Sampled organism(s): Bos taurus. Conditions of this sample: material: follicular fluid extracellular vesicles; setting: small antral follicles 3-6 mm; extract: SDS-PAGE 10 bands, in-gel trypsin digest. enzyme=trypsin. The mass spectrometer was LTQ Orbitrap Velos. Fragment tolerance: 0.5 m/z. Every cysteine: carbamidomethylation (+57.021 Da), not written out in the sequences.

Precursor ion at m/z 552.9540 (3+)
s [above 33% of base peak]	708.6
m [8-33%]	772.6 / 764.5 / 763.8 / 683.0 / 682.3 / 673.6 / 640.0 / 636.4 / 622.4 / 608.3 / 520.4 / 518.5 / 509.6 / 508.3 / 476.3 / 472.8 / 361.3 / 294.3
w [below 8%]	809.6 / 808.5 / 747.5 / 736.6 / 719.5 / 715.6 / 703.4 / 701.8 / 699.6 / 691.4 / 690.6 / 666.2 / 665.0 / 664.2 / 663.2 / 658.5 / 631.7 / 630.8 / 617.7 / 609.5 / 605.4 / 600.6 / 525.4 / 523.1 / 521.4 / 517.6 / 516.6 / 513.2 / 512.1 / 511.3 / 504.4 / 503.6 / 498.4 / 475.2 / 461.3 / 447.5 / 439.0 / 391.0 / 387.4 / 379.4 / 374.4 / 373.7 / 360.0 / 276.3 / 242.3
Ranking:
1. IQHQDWLQGKEFK [0.99]
PTMs: none; Chemical formula: C76H113N21O21; Mass error: -1.1 ppm; Explained intensity: 44%; Bonds covered: 7 of 12
Explained peaks:
242.3 b2
294.3 y2
361.3 b3-H2O
379.4 b3
472.8 y11^3
518.5 y8^2
608.3 y5
609.5 y5 iso1
622.4 b5
640.0 y10^2
673.6 b11-H2O^2
682.3 b11^2
708.6 y11^2
772.6 y12^2
808.5 b6